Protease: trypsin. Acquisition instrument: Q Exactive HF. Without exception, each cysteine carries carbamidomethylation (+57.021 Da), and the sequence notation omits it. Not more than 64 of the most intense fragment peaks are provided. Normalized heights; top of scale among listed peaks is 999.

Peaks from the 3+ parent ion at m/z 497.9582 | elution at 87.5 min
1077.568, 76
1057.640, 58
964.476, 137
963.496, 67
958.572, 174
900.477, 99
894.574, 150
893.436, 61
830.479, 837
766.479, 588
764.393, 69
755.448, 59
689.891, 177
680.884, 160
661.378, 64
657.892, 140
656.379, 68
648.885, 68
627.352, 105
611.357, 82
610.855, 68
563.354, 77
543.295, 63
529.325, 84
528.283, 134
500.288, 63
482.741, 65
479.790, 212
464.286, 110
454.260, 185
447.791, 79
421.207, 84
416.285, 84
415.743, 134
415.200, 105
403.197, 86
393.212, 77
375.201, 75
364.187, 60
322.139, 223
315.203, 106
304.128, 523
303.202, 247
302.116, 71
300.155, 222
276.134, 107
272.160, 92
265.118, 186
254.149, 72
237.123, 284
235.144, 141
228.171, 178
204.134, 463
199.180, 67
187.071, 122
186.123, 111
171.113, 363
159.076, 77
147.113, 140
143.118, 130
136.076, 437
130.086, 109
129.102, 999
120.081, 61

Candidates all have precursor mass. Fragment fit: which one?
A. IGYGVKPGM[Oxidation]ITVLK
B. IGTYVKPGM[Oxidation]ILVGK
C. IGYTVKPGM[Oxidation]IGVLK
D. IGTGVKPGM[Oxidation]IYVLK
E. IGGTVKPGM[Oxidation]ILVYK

B; IGTYVKPGM[Oxidation]ILVGK. b and y ions that find a matching peak: 4 for A, 16 for B, 12 for C, 6 for D and 4 for E.

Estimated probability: 0.99
Peak labels:
y1-H2O: 129.102
y1-NH3: 130.086
imm(Y): 136.076
a2: 143.118
y1: 147.113
b2: 171.113
y2-H2O: 186.123
y2: 204.134
b3-H2O: 254.149
b3: 272.160
PGM[Oxidation] internal: 302.116
y3: 303.202
GTY-H2O internal: 304.128
GTY internal: 322.139
TYV internal: 364.187
PGM[Oxidation]I internal: 415.200
y8^2+: 415.743
y4: 416.285
GTYV internal: 421.207
y9-CH4SO^2+: 447.791
y9^2+: 479.790
PGM[Oxidation]IL internal: 528.283
y10^2+: 529.325
y11^2+: 610.855
y11^2+ isotope: 611.357
PGM[Oxidation]ILV internal: 627.352
y13-CH4SO^2+: 657.892
y12^2+: 661.378
y13-H2O^2+: 680.884
y13^2+: 689.891
y8-CH4SO: 766.479
y8: 830.479
y9-CH4SO: 894.574
y9: 958.572
b9: 963.496
y10: 1057.640